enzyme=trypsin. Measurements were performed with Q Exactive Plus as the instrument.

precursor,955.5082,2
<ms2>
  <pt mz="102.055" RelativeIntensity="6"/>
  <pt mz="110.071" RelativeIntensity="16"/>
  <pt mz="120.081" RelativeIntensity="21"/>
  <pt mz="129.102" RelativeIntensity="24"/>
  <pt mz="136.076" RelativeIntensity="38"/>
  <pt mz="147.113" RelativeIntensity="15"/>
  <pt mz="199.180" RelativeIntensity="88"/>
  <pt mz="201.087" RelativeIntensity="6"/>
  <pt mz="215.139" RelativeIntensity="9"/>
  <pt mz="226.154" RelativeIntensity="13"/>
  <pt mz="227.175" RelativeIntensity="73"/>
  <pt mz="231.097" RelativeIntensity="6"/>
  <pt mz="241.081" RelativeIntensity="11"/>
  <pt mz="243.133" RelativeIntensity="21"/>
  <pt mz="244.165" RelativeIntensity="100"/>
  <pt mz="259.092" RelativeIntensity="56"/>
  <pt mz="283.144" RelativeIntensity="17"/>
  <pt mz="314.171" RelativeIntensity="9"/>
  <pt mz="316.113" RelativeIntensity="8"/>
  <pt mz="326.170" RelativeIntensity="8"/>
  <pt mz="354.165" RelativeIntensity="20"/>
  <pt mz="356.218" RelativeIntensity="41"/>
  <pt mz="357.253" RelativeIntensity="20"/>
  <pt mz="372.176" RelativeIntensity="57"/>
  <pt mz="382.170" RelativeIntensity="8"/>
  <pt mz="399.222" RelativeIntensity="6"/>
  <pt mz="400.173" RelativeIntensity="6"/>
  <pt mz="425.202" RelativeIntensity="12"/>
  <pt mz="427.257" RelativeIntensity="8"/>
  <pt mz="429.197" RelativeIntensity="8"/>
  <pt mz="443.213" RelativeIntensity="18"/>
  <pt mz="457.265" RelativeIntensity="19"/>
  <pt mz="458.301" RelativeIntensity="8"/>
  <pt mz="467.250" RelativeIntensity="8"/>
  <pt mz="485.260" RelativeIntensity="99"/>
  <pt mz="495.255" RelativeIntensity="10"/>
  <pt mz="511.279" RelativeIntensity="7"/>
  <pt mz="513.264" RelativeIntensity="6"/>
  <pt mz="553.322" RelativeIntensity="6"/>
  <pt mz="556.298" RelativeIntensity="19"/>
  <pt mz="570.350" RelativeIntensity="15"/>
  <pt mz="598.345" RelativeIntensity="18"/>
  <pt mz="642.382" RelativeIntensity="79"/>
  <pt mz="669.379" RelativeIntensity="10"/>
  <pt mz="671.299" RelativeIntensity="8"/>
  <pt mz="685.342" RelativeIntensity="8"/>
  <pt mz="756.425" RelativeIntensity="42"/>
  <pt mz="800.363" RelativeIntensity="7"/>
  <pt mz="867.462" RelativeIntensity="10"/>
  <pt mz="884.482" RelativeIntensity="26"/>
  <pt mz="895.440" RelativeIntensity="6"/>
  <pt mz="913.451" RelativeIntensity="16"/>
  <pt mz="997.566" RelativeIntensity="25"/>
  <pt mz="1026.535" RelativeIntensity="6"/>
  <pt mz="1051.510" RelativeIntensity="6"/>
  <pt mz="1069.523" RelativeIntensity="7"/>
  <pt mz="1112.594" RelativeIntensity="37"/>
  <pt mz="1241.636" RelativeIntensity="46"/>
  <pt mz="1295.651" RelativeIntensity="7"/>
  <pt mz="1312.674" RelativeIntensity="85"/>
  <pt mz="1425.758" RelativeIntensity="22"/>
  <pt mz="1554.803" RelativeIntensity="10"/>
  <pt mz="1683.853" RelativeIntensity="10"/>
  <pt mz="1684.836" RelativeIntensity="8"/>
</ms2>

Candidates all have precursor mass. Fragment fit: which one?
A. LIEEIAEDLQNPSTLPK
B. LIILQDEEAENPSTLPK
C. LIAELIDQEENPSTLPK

A, namely LIEEIAEDLQNPSTLPK. Count the b and y ions that match: 21 for A, 8 for B and 9 for C.

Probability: 0.99
Annotation: [(102.055, "imm. E"), (129.102, "y1-H2O"), (147.113, "y1"), (199.180, "a2"), (201.087, "internal AE"), (215.139, "internal TL"), (226.154, "y2-H2O"), (227.175, "b2"), (231.097, "internal EE-CO"), (241.081, "internal EE-H2O"), (243.133, "internal IE"), (244.165, "y2"), (259.092, "internal EE"), (314.171, "internal EIA"), (316.113, "internal AED"), (354.165, "internal IEE-H2O"), (356.218, "b3"), (357.253, "y3"), (372.176, "internal IEE"), (399.222, "internal PSTL"), (429.197, "internal IAED"), (443.213, "internal EEIA"), (457.265, "a4"), (458.301, "y4"), (467.250, "b4-H2O"), (485.260, "b4"), (570.350, "a5"), (598.345, "b5"), (642.382, "y6"), (669.379, "b6"), (756.425, "y7"), (867.462, "y8-NH3"), (884.482, "y8"), (895.440, "b8-H2O"), (913.451, "b8"), (997.566, "y9"), (1026.535, "b9"), (1112.594, "y10"), (1241.636, "y11"), (1295.651, "y12-NH3"), (1312.674, "y12"), (1425.758, "y13"), (1554.803, "y14"), (1683.853, "y15")]